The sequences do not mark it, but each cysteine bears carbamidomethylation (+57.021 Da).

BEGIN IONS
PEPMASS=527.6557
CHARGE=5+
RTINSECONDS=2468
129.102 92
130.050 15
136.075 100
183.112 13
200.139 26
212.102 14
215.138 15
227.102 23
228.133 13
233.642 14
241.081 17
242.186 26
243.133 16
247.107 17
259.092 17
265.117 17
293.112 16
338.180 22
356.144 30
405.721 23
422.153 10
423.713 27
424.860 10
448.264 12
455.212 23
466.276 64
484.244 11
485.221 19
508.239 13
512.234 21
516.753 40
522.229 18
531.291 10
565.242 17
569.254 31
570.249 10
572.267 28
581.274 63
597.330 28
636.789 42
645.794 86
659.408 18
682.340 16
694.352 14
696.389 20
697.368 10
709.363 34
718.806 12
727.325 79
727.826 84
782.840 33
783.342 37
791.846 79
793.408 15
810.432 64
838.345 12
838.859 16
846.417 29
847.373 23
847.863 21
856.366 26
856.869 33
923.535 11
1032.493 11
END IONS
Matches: {"IKPEEVNLEEYEEWHQDYRK": 0.99}
Chemical formula: C118H172N30O39
Calculated mass: 2633.2398 Da
Explained intensity: 83%
Bonds covered: 12 of 19
Protein match: Ubiquitin carboxyl-terminal hydrolase 25 (USP25, Q9UHP3)
Position in protein: 854-873
Taxon: Homo sapiens
Residues the ladder does not order: I1-K2, P3-V6, Q16-D17, Y18-K20
Fragment ions: 129.102 (y1-H2O), 136.075 (Y immonium), 200.139 (int. NL-CO), 215.138 (int. LE-CO), 227.102 (int. PE), 228.133 (int. NL), 233.642 (y3++), 241.081 (int. EE-H2O), 242.186 (b2), 243.133 (int. LE), 259.092 (int. EE), 265.117 (int. EY-CO), 293.112 (int. EY), 356.144 (int. PEE), 405.721 (b7++), 422.153 (int. EEY), 423.713 (y6++), 448.264 (y3-H2O), 455.212 (int. PEEV), 466.276 (y3), 485.221 (y10+++), 508.239 (y7-NH3++), 516.753 (y7++), 569.254 (int. PEEVN), 572.267 (y8-H2O++), 581.274 (y8++), 636.789 (y9-H2O++), 645.794 (y9++), 682.340 (int. PEEVNL), 696.389 (b6), 709.363 (y5), 718.806 (y10-NH3++), 727.325 (y10++), 727.826 (y10++ M+1), 782.840 (y11-H2O++), 783.342 (y11-NH3++), 791.846 (y11++), 793.408 (b7-NH3), 810.432 (b7), 846.417 (y6), 847.863 (y12-NH3++), 856.366 (y12++), 856.869 (y12++ M+1), 1032.493 (y7)

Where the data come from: The sample comes from Homo sapiens. The data were collected using HCD fragmentation.